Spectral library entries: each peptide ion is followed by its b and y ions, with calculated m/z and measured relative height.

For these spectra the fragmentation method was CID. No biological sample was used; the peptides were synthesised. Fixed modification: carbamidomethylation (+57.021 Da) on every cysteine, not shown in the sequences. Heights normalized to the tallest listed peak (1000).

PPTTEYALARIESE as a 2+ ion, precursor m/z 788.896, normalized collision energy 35
-----
235.092 : 40 y2;
296.160 : 80 b3;
364.135 : 20 y3;
397.208 : 60 b4;
409.224 : 10 y7^2;
444.743 : 30 y8^2;
477.219 : 30 y4;
526.251 : 240 b5;
550.790 : 500 b10^2;
590.796 : 30 y10^2;
607.332 : 220 b11^2;
633.320 : 340 y5;
641.320 : 90 y11^2;
671.854 : 900 b12^2;
689.314 : 880 b6;
691.844 : 90 y12^2;
704.357 : 640 y6;
715.370 : 380 b13^2;
740.370 : 540 y13^2;
760.351 : 310 b7;
817.441 : 630 y7;
873.435 : 190 b8;
888.479 : 800 y8;
944.472 : 140 b9;
1051.542 : 1000 y9;
1100.573 : 100 b10;
1180.584 : 310 y10;
1213.658 : 70 b11;
1281.632 : 340 y11;
1342.700 : 70 b12;
1382.680 : 280 y12;
1479.733 : 260 y13
-----

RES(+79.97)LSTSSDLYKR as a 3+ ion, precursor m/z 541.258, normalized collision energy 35
-----
175.119 : 180 y1;
227.078 : 20 b3^2;
233.642 : 40 y3^2;
283.620 : 30 b4^2;
286.151 : 290 b2;
290.184 : 600 y4^2;
303.214 : 230 y2;
327.136 : 30 b5^2;
347.698 : 210 y5^2;
391.214 : 550 y6^2;
434.730 : 670 y7^2;
453.149 : 20 b3;
464.692 : 50 b8^2;
466.277 : 1000 y3;
485.254 : 400 y8^2;
522.206 : 140 b9^2;
566.233 : 50 b4;
579.361 : 510 y4;
585.312 : 750 y10^2;
653.265 : 110 b5;
660.279 : 40 b11^2;
668.811 : 150 y11^2;
694.388 : 590 y5;
724.327 : 90 b12^2;
733.332 : 80 y12^2;
754.313 : 50 b6;
781.420 : 470 y6;
841.345 : 20 b7;
868.452 : 380 y7;
969.500 : 40 y8;
1043.404 : 270 b9;
1156.488 : 30 b10;
1319.552 : 40 b11
-----

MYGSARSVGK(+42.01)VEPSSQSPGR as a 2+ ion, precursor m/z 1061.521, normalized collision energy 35
-----
329.193 : 40 y3;
416.225 : 40 y4;
510.202 : 10 b5;
544.284 : 10 y5;
631.316 : 50 y6;
666.303 : 90 b6;
718.348 : 30 y7;
728.873 : 10 y14^2;
746.367 : 20 b14^2;
753.335 : 40 b7;
789.883 : 20 b15^2;
806.924 : 20 y15^2;
815.401 : 1000 y8;
842.442 : 30 y16^2;
852.403 : 50 b8;
853.912 : 20 b16^2;
885.958 : 30 y17^2;
897.428 : 20 b17^2;
909.425 : 40 b9;
914.469 : 80 y18^2;
944.443 : 150 y9;
974.465 : 10 b19^2;
996.001 : 30 y19^2;
1043.512 : 640 y10;
1079.530 : 60 b10;
1178.599 : 120 b11;
1213.617 : 40 y11;
1270.639 : 210 y12;
1307.641 : 990 b12;
1369.707 : 100 y13;
1404.694 : 10 b13;
1456.739 : 230 y14;
1491.726 : 30 b14;
1578.758 : 30 b15;
1706.817 : 70 b16;
1793.849 : 110 b17;
1947.923 : 30 b19
-----